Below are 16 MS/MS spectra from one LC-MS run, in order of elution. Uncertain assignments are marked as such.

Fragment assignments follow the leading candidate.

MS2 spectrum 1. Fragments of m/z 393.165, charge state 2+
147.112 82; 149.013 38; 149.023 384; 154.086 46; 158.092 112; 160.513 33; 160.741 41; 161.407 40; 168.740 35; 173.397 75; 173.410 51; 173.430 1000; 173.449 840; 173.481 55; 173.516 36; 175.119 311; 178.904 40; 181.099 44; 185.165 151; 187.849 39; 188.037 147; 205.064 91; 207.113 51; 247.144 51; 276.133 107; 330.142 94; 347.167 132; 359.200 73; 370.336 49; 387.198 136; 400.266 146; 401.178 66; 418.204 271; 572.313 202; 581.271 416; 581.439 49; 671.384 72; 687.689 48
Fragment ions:
- 158.092: y1-NH3
- 175.119: y1
- 205.064: b2
- 330.142: y3-NH3
- 347.167: y3
- 401.178: y4-NH3
- 418.204: y4
- 581.271: y5
Best candidate: GM(+15.99)YAGDR (near certain, 99%)
Explained intensity: 26% | Bonds covered: 4 of 6 | Species: Clostridioides difficile

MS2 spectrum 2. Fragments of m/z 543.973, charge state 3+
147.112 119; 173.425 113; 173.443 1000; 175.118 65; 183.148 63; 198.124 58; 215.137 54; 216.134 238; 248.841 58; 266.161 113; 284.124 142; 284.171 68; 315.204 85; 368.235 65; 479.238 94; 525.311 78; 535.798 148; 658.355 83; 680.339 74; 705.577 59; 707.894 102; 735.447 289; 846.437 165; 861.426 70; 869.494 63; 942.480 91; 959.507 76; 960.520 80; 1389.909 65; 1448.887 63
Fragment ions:
- 147.112: y1
- 198.124: b2-H2O
- 216.134: b2
- 266.161: y2-H2O
- 284.171: y2
- 315.204: b3
- 368.235: y6++
- 525.311: y4
- 535.798: y9-NH3++
- 658.355: y11++
- 707.894: y12++
- 735.447: y6
Best candidate: SKVVETNHPLIQHK (very likely, 90%)
Explained intensity: 38% | Bonds covered: 6 of 13 | Species: Clostridioides difficile

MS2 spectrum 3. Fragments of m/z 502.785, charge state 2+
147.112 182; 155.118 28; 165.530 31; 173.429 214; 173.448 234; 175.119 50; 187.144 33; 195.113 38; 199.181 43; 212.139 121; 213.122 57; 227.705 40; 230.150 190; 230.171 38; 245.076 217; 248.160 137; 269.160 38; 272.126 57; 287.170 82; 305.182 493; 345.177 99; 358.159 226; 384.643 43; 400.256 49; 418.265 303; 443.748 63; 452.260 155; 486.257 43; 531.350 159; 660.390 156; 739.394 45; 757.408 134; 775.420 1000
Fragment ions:
- 147.112: y1
- 212.139: b2-H2O
- 213.122: b2-NH3
- 230.150: b2
- 245.076: internal DE
- 248.160: y2
- 287.170: y3-H2O
- 305.182: y3
- 345.177: b3
- 358.159: internal DEI
- 400.256: y4-H2O
- 418.265: y4
- 443.748: y8-NH3++
- 452.260: y8++
- 486.257: internal KDEI
- 531.350: y5
- 660.390: y6
- 739.394: b7-H2O
- 757.408: b7
- 775.420: y7
Best candidate: TKDEIIGTK (near certain, 99%)
Explained intensity: 82% | Bonds covered: 8 of 8 | Species: Clostridioides difficile

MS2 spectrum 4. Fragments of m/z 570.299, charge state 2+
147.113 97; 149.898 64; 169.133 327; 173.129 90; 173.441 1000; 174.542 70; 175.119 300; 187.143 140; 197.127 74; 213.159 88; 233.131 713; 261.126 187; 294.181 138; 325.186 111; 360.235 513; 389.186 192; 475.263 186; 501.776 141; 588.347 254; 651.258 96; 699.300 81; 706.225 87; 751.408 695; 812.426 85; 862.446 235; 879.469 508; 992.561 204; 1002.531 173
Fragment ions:
- 175.119: y1
- 197.127: b2-CH4SO
- 233.131: a2
- 261.126: b2
- 325.186: b3-CH4SO
- 360.235: y3
- 389.186: b3
- 475.263: y4
- 588.347: y5
- 751.408: y6
- 862.446: y7-NH3
- 879.469: y7
- 992.561: y8
Best candidate: M(+15.99)IQYIDGKR (near certain, 99%)
Explained intensity: 61% | Bonds covered: 7 of 8 | Species: Clostridioides difficile

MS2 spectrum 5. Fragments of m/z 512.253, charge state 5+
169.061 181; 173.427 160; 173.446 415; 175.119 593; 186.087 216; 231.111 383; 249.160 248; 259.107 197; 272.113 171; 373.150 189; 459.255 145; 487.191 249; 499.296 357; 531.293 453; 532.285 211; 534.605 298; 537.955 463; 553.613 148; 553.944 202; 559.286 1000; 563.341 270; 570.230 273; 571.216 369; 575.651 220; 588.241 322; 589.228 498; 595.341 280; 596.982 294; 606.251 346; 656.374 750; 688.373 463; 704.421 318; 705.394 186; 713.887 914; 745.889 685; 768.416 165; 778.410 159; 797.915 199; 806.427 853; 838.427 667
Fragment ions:
- 175.119: y1
- 186.087: internal GQ
- 259.107: b2-NH3
- 373.150: b3-H2O
- 459.255: y11+++
- 487.191: b4-H2O
- 499.296: y8-CH4SO++
- 531.293: y8++
- 559.286: y14+++
- 563.341: y9-CH4SO++
- 588.241: b5-H2O
- 589.228: b5-NH3
- 595.341: y9++
- 596.982: y15+++
- 606.251: b5
- 656.374: y11-CH4SO++
- 688.373: y11++
- 704.421: y6-CH4SO
- 713.887: y12-CH4SO++
- 745.889: y12++
- 768.416: y6
- 806.427: y14-CH4SO++
- 838.427: y14++
Best candidate: QFDNTYIGQDGEKHRPVM(+15.99)IHR (very likely, 90%)
Explained intensity: 70% | Bonds covered: 9 of 20 | Species: Clostridioides difficile

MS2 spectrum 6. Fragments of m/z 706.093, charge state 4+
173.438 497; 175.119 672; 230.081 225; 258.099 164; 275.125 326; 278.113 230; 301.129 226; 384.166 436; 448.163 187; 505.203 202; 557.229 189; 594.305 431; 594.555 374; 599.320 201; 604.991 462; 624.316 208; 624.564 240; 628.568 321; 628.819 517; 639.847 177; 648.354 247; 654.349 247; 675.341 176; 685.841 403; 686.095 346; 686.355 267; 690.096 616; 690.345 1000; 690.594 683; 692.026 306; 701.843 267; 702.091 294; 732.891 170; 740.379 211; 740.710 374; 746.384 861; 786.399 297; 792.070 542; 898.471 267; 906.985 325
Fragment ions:
- 175.119: y1
- 384.166: b3-CH4SO
- 448.163: b3
- 505.203: b7++
- 594.305: y21++++
- 594.555: y21++++ M+1
- 604.991: y17+++
- 628.568: y22++++
- 628.819: y22++++ M+1
- 639.847: y12-NH3++
- 648.354: y12++
- 690.096: precursor-CH4SO++++
- 690.345: precursor-CH4SO++++ M+1
- 690.594: precursor-CH4SO++++ M+2
- 692.026: y19+++
- 701.843: precursor-NH3++++
- 702.091: precursor-NH3++++ M+1
- 732.891: y14-NH3++
- 746.384: y20+++
- 792.070: y21+++
- 898.471: y17-NH3++
- 906.985: y17++
Best candidate: YM(+15.99)HHYNFPAYSVGEARPSRGPGRR (very likely, 90%)
Explained intensity: 66% | Bonds covered: 7 of 23 | Species: Clostridioides difficile

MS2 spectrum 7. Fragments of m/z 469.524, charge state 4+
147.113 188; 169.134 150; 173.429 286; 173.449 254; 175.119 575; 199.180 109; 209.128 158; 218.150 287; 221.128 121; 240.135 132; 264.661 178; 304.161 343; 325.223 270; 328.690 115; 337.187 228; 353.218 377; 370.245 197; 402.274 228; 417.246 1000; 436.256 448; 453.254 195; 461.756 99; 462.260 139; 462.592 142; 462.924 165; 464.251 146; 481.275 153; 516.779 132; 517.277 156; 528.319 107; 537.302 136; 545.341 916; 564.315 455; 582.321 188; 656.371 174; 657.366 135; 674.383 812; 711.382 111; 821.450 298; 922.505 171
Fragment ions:
- 147.113: y1
- 218.150: y2
- 402.274: y4
- 711.382: y14++
Best candidate: VKLIAGDDRYATAVAIAK (toss-up, 60%)

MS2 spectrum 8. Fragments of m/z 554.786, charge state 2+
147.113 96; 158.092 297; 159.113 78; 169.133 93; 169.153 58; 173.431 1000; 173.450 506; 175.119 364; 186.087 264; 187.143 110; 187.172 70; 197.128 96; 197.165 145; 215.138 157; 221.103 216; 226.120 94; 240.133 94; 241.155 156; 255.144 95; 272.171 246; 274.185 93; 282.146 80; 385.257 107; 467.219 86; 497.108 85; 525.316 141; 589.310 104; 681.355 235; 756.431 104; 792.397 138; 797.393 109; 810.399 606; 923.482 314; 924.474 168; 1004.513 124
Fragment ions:
- 158.092: a2
- 175.119: y1
- 186.087: b2
- 282.146: b3-NH3
- 467.219: y3
- 681.355: y5
- 810.399: y6
- 923.482: y7
Best candidate: NAIETLYER (near certain, 99%)
Explained intensity: 33% | Bonds covered: 5 of 8 | Species: Clostridioides difficile

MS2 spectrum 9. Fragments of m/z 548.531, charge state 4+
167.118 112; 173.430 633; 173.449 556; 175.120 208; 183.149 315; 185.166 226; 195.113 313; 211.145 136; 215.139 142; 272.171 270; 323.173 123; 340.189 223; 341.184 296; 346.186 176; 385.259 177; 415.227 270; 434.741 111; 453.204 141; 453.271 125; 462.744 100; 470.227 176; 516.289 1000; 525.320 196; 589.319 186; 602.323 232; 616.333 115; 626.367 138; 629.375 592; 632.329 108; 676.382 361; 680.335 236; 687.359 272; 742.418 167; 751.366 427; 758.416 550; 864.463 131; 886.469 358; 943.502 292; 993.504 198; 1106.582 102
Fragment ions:
- 602.323: y10++
- 616.333: y5-CH4SO
- 680.335: y5
- 751.366: y6
- 864.463: y7
- 993.504: y8
- 1106.582: y9
Best candidate: M(+15.99)EENNKILPIEIAEEM(+15.99)KK (very likely, 90%)
Explained intensity: 14% | Bonds covered: 6 of 17 | Species: Clostridioides difficile

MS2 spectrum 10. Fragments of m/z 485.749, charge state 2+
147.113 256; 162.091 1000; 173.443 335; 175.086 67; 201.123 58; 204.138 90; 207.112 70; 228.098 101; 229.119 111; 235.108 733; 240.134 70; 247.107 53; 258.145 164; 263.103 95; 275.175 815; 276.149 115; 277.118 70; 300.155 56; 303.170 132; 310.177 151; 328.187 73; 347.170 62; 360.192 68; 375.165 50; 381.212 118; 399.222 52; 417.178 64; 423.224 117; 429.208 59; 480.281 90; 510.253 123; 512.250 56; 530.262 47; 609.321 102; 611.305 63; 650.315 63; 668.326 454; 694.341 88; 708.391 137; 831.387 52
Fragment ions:
- 147.113: y1
- 235.108: a2
- 263.103: b2
- 300.155: internal EVA
- 310.177: y2
- 328.187: internal VEV
- 381.212: y3
- 399.222: internal VEVA
- 480.281: y4
- 609.321: y5
- 708.391: y6
Best candidate: DFVEVAYK (near certain, 99%)
Explained intensity: 29% | Bonds covered: 6 of 7 | Species: Clostridioides difficile

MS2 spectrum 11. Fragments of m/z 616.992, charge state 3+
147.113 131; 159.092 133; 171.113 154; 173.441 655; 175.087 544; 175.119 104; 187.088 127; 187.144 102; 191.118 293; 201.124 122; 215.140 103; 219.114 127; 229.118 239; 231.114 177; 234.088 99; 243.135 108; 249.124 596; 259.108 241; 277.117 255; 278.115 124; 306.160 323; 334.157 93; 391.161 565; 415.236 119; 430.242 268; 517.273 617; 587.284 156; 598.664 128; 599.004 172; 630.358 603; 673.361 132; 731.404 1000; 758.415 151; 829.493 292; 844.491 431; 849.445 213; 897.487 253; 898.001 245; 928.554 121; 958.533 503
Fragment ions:
- 147.113: y1
- 159.092: immonium W
- 306.160: a2
- 334.157: b2
- 673.361: y14++
- 758.415: y16++
- 829.493: y8
- 928.554: y9
Best candidate: FWGLGSDGTVGANKQAIK (very likely, 90%)
Explained intensity: 13% | Bonds covered: 5 of 17 | Species: Clostridioides difficile

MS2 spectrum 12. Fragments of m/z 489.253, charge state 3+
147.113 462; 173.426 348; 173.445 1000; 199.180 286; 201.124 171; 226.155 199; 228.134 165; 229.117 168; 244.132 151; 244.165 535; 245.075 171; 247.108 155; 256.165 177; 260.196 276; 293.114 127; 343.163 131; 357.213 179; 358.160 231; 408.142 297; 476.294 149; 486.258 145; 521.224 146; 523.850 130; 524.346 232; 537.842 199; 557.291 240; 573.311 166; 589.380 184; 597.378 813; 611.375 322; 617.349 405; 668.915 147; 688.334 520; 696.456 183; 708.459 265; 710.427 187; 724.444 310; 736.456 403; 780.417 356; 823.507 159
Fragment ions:
- 147.113: y1
- 244.132: b2
- 260.196: y2
- 357.213: b3
- 358.160: internal EDL
- 408.142: internal YED
- 486.258: b4
- 521.224: internal YEDL
- 557.291: b5
- 617.349: y5
- 780.417: y6
Best candidate: DKIEAEYEDLIK (near certain, 99%)
Explained intensity: 27% | Bonds covered: 8 of 11 | Species: Clostridioides difficile

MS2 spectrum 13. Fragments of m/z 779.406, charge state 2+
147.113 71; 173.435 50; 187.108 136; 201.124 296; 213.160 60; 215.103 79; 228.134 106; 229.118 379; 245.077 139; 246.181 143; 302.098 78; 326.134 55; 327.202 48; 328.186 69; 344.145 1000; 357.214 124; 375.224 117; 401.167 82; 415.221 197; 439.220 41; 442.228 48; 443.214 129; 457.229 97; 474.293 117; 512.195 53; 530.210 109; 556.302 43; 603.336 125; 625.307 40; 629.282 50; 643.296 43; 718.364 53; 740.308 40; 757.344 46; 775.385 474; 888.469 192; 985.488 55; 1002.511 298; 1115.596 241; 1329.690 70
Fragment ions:
- 147.113: y1
- 187.108: internal DV-CO
- 201.124: a2
- 213.160: internal VL
- 215.103: internal DV
- 228.134: internal LN
- 229.118: b2
- 245.077: internal ED
- 246.181: y2
- 302.098: internal GDE
- 326.134: b3-H2O
- 327.202: internal VLN
- 328.186: internal DVL
- 344.145: b3
- 357.214: y3-H2O
- 375.224: y3
- 401.167: internal GDEV
- 415.221: a4
- 442.228: internal DVLN
- 443.214: b4
- 457.229: internal EDVL
- 474.293: y4
- 556.302: b5
- 603.336: y5
- 718.364: y6
- 775.385: y7
- 888.469: y8
- 985.488: y9-NH3
- 1002.511: y9
- 1115.596: y10
- 1329.690: y12
Best candidate: VEDVLNIGDEVEVK (near certain, 99%)
Explained intensity: 92% | Bonds covered: 12 of 13 | Species: Clostridioides difficile

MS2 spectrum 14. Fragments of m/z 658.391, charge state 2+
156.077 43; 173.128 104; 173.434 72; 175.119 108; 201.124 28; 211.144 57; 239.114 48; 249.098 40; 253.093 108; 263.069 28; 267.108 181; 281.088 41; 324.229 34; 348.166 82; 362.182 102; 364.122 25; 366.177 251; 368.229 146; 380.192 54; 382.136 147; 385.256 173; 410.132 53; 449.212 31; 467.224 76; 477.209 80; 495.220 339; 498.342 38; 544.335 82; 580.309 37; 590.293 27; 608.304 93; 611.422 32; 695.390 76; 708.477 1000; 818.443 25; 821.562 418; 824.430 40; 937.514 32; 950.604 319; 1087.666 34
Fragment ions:
- 175.119: y1
- 201.124: a2
- 211.144: internal LP
- 239.114: internal HE-CO
- 249.098: internal HE-H2O
- 253.093: internal DH
- 267.108: internal HE
- 324.229: internal LPL
- 348.166: b3-H2O
- 362.182: internal HEL-H2O
- 366.177: b3
- 368.229: y3-NH3
- 380.192: internal HEL
- 382.136: internal DHE
- 385.256: y3
- 467.224: a4
- 477.209: b4-H2O
- 495.220: b4
- 498.342: y4
- 544.335: y9++
- 580.309: a5
- 590.293: b5-H2O
- 608.304: b5
- 611.422: y5
- 708.477: y6
- 818.443: b7
- 821.562: y7
- 950.604: y8
- 1087.666: y9
Best candidate: IDHELPLIPLR (near certain, 99%)
Explained intensity: 88% | Bonds covered: 8 of 10 | Species: Clostridioides difficile

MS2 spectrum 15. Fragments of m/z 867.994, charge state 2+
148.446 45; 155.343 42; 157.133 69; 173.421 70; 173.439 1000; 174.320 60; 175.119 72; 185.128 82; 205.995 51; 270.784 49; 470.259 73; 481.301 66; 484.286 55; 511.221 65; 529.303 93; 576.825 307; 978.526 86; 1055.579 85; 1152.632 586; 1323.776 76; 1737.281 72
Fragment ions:
- 157.133: a2
- 175.119: y1
- 185.128: b2
- 470.259: b5
- 576.825: y12++
- 1055.579: y11
- 1152.632: y12
Best candidate: ALEVGLPPTGGLGIGIDR (very likely, 90%)
Explained intensity: 41% | Bonds covered: 5 of 17 | Species: Clostridioides difficile

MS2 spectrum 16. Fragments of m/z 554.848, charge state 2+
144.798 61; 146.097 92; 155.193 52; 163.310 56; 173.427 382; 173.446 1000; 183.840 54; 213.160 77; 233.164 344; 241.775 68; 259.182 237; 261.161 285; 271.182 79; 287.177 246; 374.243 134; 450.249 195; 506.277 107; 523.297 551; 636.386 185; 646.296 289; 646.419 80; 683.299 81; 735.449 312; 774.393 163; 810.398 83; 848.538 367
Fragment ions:
- 213.160: internal IV
- 233.164: a2
- 261.161: b2
- 374.243: b3
- 506.277: y5-NH3
- 523.297: y5
- 636.386: y6
- 735.449: y7
- 848.538: y8
Best candidate: FIIVLPGPPR (very likely, 90%)
Explained intensity: 42% | Bonds covered: 4 of 9 | Species: Clostridioides difficile

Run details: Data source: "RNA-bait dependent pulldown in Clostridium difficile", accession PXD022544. Sample origin: Clostridioides difficile 630. Sample conditions: strain: 630; material: cell lysate; extract: RNA-bait pull-down eluate (streptavidin beads). The protease here was trypsin. The mass spectrometer used was Orbitrap Fusion, with HCD as the fragmentation method.